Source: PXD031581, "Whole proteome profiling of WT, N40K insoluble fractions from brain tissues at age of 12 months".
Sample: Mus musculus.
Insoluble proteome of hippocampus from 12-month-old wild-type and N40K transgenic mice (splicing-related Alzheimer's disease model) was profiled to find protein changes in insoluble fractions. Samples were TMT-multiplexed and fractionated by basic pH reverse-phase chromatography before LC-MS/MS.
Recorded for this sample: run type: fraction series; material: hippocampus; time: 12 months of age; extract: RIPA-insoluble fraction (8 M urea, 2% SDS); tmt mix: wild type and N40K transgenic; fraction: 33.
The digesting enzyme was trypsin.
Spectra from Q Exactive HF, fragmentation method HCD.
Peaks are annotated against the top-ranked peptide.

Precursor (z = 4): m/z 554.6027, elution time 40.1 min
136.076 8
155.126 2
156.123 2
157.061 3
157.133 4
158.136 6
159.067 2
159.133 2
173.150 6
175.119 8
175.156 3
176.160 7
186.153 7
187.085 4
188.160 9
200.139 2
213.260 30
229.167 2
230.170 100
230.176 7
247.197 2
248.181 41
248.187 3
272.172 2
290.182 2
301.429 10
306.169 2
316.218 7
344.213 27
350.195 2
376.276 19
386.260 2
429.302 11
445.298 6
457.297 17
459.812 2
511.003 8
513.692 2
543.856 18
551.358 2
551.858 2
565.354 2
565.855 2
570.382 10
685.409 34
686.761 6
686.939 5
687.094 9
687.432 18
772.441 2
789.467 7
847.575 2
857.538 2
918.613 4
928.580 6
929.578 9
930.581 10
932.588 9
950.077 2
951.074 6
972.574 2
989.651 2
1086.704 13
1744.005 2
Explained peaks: 376.276: y1 +K(+229.16) | 847.575: y3 +NK(+229.16) | 918.613: y4 +A | 459.812: y4^2 | 989.651: y5 +A | 1086.704: y6 +P | 543.856: y6^2 | 511.003: y8^3 +SK(+229.16) | 344.213: b1 +(+229.16)-N | 457.297: b2 +I | 570.382: b3 +L | 685.409: b4 +D | 772.441: b5 +S | 565.354: b6^2 +K(+229.16) | 316.218: a1 | 429.302: a2 | 230.170: intact tag | 565.855: b6^2 iso1
Peptide: (+229.16)-NILDSK(+229.16)PAANK(+229.16)K(+229.16)
How sure: 99%
Modified residues: a TMT 6/10/11-plex tag on the N-terminus, a TMT 6/10/11-plex tag on K6, a TMT 6/10/11-plex tag on K11 and a TMT 6/10/11-plex tag on K12 | Molecular formula: C88[13C]16H179N21[15N]4O26 | Theoretical neutral mass: 2214.3871 Da | Mass error: -2.4 ppm | Bond coverage: 10 of 11 | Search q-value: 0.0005 | Species: Mus musculus | Precursor neutral mass: 2214.382 Da | Order not fixed by the main ion series: N10-K11